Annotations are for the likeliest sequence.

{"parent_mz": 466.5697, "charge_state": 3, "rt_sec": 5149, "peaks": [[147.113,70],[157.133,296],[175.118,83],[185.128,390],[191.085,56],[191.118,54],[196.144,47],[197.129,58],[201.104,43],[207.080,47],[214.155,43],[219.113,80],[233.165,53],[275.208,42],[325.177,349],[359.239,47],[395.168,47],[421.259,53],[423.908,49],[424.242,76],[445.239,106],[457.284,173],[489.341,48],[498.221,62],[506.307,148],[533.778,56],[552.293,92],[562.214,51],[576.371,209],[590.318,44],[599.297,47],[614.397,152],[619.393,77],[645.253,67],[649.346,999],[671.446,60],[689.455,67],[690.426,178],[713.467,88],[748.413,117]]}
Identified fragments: 147.113 is y1; 275.208 is y2; 489.341 is y4; 576.371 is y5; 689.455 is y6; 533.778 is y9²⁺; 590.318 is y10²⁺; 562.214 is b5; 671.446 is y6-H2O; 498.221 is b5-CH4SO; 645.253 is b6-CH4SO; 191.085 is a2; 445.239 is parent-CH4SO³⁺
Proposed peptide: M[+15.9949]ALDDM[+15.9949]ISTLKK [90%]
Mods: oxidation on M1 and oxidation on M6
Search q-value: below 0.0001
Source protein: T-complex protein 1 subunit gamma (Cct3, G3HG83)
Protein positions: 128-139
Taxon: Cricetulus griseus
Measured neutral mass: 1396.687 Da
Probably mixed in: ALVPMFVR (2+), giving 175.118 is y1; 185.128 is b2; 421.259 is y3; 552.293 is y4; 649.346 is y5; 748.413 is y6

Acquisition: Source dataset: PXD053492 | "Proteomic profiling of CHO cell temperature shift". Sample source (organism): Cricetulus griseus. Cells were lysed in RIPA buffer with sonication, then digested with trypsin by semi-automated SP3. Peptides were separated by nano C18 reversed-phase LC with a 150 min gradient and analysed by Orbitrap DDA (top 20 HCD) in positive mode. Experimental condition: strain: CHO-K1 (monoclonal antibody producing); material: cells; medium: SFM-II; treatment: temperature shift to 31 °C. Proteolysis was carried out with trypsin. Spectra were acquired by HCD fragmentation; the instrument was Orbitrap Eclipse.